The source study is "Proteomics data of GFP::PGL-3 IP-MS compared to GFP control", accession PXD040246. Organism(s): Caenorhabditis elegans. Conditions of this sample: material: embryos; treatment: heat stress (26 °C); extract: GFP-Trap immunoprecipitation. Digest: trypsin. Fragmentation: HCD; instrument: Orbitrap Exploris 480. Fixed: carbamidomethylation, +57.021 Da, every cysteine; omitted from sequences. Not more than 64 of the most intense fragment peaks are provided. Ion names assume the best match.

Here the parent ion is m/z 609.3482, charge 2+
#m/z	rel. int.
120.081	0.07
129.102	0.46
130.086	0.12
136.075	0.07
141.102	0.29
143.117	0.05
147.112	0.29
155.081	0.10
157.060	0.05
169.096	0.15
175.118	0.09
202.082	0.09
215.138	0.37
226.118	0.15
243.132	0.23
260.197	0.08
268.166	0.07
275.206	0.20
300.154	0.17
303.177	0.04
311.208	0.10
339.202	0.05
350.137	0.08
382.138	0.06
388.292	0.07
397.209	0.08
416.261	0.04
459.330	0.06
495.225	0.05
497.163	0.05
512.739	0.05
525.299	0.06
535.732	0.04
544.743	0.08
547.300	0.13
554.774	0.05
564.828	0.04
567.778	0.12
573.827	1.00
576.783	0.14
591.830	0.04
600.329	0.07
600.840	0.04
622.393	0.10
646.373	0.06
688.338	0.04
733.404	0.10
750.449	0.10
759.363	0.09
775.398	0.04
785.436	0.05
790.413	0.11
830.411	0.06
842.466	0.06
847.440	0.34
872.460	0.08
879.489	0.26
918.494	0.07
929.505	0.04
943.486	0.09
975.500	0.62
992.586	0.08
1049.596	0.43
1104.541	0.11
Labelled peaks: 147.112 is y1; 275.206 is y2; 388.292 is y3; 459.330 is y4; 622.393 is y5; 750.449 is y6; 879.489 is y7; 992.586 is y8; 1049.596 is y9; 525.299 is y9^2+; 573.827 is y10^2+; 169.096 is b2; 226.118 is b3; 339.202 is b4; 759.363 is b7; 830.411 is b8; 943.486 is b9; 129.102 is y1-H2O; 130.086 is y1-NH3; 564.828 is y10-H2O^2+; 141.102 is a2; 311.208 is a4; 600.840 is precursor-NH3^2+; 155.081 is internal PG; 215.138 is internal LE-CO; 243.132 is internal LE; 268.166 is internal PGL; 300.154 is internal GLE; 397.209 is internal PGLE; 136.075 is imm(Y)
Top hit: APGLEQYAIKK
Probability: 99%
Not ruled out: none found
Molecular formula: C56H92N14O16
Precursor mass error: +0.2 ppm
Backbone bonds with an ion: 10 of 10
Protein match: T-complex protein 1 subunit theta (cct-8, Q9N358)
Taxon: Caenorhabditis elegans
Precursor neutral mass: 1216.682 Da
Stretches of unproven order: none